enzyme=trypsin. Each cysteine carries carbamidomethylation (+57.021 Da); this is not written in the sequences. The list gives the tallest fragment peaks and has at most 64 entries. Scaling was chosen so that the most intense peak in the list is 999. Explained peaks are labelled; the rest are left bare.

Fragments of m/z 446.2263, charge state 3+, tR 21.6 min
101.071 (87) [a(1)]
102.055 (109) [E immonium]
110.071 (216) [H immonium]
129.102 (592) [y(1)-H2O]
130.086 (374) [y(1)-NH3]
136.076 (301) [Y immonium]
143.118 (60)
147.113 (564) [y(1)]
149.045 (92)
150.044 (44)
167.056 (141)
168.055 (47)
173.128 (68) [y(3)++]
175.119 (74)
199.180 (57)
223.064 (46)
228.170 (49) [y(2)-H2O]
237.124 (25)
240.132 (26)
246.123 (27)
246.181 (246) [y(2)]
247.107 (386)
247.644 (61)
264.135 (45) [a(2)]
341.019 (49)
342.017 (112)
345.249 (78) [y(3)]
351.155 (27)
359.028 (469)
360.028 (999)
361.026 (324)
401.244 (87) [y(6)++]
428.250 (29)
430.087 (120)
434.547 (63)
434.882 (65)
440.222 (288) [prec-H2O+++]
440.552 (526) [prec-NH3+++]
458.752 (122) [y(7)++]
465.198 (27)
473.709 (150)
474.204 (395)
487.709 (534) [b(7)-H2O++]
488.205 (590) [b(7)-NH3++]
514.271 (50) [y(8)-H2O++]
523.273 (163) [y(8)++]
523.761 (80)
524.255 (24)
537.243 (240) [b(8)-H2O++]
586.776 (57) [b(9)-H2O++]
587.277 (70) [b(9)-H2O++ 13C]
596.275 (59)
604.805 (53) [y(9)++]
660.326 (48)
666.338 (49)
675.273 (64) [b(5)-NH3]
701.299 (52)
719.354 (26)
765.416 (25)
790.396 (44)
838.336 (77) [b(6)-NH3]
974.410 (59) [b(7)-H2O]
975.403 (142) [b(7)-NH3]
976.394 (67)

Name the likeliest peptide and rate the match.
QYEDRYHVVK (99%)

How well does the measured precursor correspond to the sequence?
The m/z should be 446.2263 in theory, so the error is -0.1 ppm.

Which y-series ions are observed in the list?
y1, y2, y3, y6, y7, y8 and y9.

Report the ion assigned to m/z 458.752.
What appears at m/z 458.752 is y(7)++, namely the last 7 residues (DRYHVVK), charge 2+.